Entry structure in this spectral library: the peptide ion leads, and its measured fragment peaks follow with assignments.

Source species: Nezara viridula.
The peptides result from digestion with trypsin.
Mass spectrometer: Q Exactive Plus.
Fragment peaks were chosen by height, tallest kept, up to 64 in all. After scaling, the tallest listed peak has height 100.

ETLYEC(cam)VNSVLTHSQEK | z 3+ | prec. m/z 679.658
140.070, int 34;
147.112, int 18 <y1>;
158.081, int 13;
185.092, int 37;
187.144, int 13 <internal TL-CO>;
195.076, int 29;
203.102, int 30 <a2>;
213.087, int 69 <b2-H2O>;
215.139, int 11 <internal TL>;
231.097, int 35 <b2>;
232.111, int 35 <internal C(cam)V-CO>;
249.159, int 42 <internal LY-CO>;
258.145, int 9 <y2-H2O>;
260.106, int 16 <internal C(cam)V>;
265.118, int 25 <internal YE-CO>;
272.069, int 19 <internal EC(cam)-H2O>;
276.155, int 13 <y2>;
277.155, int 19 <internal LY>;
280.165, int 20;
290.080, int 22 <internal EC(cam)>;
293.113, int 45 <internal YE>;
298.139, int 8;
308.160, int 21;
326.171, int 50 <b3-H2O>;
344.183, int 11 <b3>;
371.139, int 9 <internal EC(cam)V-H2O>;
374.150, int 13 <internal C(cam)VN>;
389.149, int 10 <internal EC(cam)V>;
406.198, int 11 <internal LYE>;
421.721, int 8 <y7²⁺>;
453.144, int 25 <internal YEC(cam)>;
461.239, int 9;
489.233, int 15 <b4-H2O>;
491.245, int 50 <y4>;
554.207, int 9;
565.264, int 13 <y14³⁺>;
571.793, int 21 <y10²⁺>;
621.328, int 28 <y11²⁺>;
628.304, int 53 <y5>;
670.848, int 40;
685.336, int 10;
692.339, int 9 <y12-H2O²⁺>;
692.833, int 23 <y12-NH3²⁺>;
701.343, int 89 <y12²⁺>;
711.346, int 8 <y6-H2O>;
729.353, int 73 <y6>;
741.426, int 10;
742.424, int 12;
748.351, int 10;
756.859, int 46 <y13-H2O²⁺>;
765.863, int 94 <y13²⁺>;
824.424, int 9 <y7-H2O>;
829.877, int 11;
838.879, int 14 <y14-NH3²⁺>;
842.436, int 100 <y7>;
847.394, int 83 <y14²⁺>;
903.936, int 20 <y15²⁺>;
941.504, int 31 <y8>;
1028.537, int 46 <y9>;
1125.565, int 13;
1142.580, int 76 <y10>;
1144.574, int 14;
1241.643, int 25 <y11>;
1401.689, int 12 <y12>
Posterior probability: 0.99

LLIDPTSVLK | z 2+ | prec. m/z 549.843
83.061, int 2;
84.081, int 3 <immonium K-NH3>;
86.097, int 100 <immonium L/I>;
100.076, int 8;
110.060, int 2;
120.081, int 3;
127.086, int 4;
129.102, int 5 <y1-H2O>;
130.086, int 2 <y1-NH3>;
136.075, int 4;
145.097, int 16;
147.112, int 5 <y1>;
155.081, int 2;
173.092, int 14;
183.112, int 1;
187.144, int 8;
197.128, int 2;
199.107, int 1 <internal PT>;
199.180, int 68 <a2>;
201.123, int 5 <internal ID-CO>;
215.139, int 2;
227.175, int 36 <b2>;
229.118, int 7 <internal ID>;
234.145, int 6;
260.196, int 3 <y2>;
268.165, int 5;
286.140, int 1 <internal PTS>;
318.180, int 3;
320.123, int 4;
322.701, int 8 <y6²⁺>;
359.264, int 2 <y3>;
367.196, int 2;
381.213, int 8;
383.155, int 2;
385.208, int 4 <internal PTSV>;
405.212, int 1;
420.157, int 1;
433.205, int 4;
446.297, int 2 <y4>;
482.223, int 4;
494.295, int 4;
498.292, int 2 <internal PTSVL>;
563.294, int 5;
595.308, int 3;
613.318, int 6;
626.387, int 1 <y6-H2O>;
641.363, int 1;
644.396, int 41 <y6>;
698.385, int 12;
726.402, int 3;
759.422, int 21 <y7>;
795.405, int 1;
813.412, int 20;
872.506, int 34 <y8>;
926.495, int 10;
985.586, int 4 <y9>
Posterior probability: 0.99

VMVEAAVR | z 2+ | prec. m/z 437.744
67.299, int 3;
70.066, int 6;
72.081, int 59 <immonium V>;
84.045, int 4 <immonium E-H2O>;
84.081, int 4;
86.097, int 7;
102.055, int 6 <immonium E>;
104.053, int 10 <immonium M>;
110.096, int 2;
120.081, int 2;
127.086, int 2;
129.102, int 3;
136.075, int 3;
155.081, int 2;
155.117, int 63;
158.101, int 1;
175.118, int 15 <y1>;
183.112, int 3;
201.123, int 5 <internal VE-CO>;
203.121, int 100 <a2>;
214.089, int 3;
229.118, int 8 <internal VE>;
231.115, int 47 <b2>;
257.160, int 2 <y2-NH3>;
274.186, int 2 <y2>;
300.156, int 2 <internal VEA>;
322.186, int 6;
328.196, int 2 <y3-NH3>;
330.183, int 2 <b3>;
345.224, int 5 <y3>;
371.193, int 3 <internal VEAA>;
416.260, int 34 <y4>;
508.254, int 1;
527.294, int 4 <y5-H2O>;
543.310, int 1;
545.303, int 48 <y5>;
598.297, int 2;
644.371, int 95 <y6>;
775.410, int 16 <y7>
Posterior probability: 0.99

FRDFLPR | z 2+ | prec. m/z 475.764
67.179, int 9;
67.184, int 3;
67.187, int 5;
70.066, int 100 <immonium P>;
72.081, int 23;
74.060, int 8;
84.045, int 7;
84.081, int 9;
86.097, int 62 <immonium L/I>;
101.071, int 3;
110.071, int 4;
112.087, int 12 <immonium R-NH3>;
113.071, int 4;
115.087, int 9;
120.081, int 64 <immonium F>;
129.102, int 8;
130.086, int 4;
136.076, int 7;
140.081, int 4;
143.118, int 4;
147.113, int 10;
158.092, int 7 <y1-NH3>;
159.092, int 10;
175.118, int 37 <y1>;
185.165, int 3;
190.097, int 4;
199.180, int 3;
217.133, int 13;
245.128, int 9;
251.150, int 8;
255.145, int 48 <y2-NH3>;
272.171, int 21 <y2>;
275.425, int 2;
284.140, int 4;
287.149, int 25 <b2-NH3>;
304.176, int 12 <b2>;
322.186, int 14;
344.147, int 2;
346.182, int 14;
385.254, int 7 <y3>;
393.714, int 13 <y6-NH3²⁺>;
401.184, int 26;
401.686, int 32;
402.230, int 4 <y6²⁺>;
419.203, int 31 <b3>;
428.723, int 3;
445.718, int 2;
458.245, int 8;
458.741, int 3;
466.764, int 5;
467.252, int 32 <p-NH3²⁺>;
518.231, int 21;
532.323, int 44 <y4>;
566.273, int 12 <b4>;
647.351, int 48 <y5>;
651.361, int 16 <a5>;
679.353, int 38 <b5>;
692.296, int 3;
701.456, int 3;
704.306, int 22;
725.389, int 3;
776.413, int 3 <b6>;
786.419, int 9 <y6-NH3>;
794.417, int 8
Posterior probability: 0.99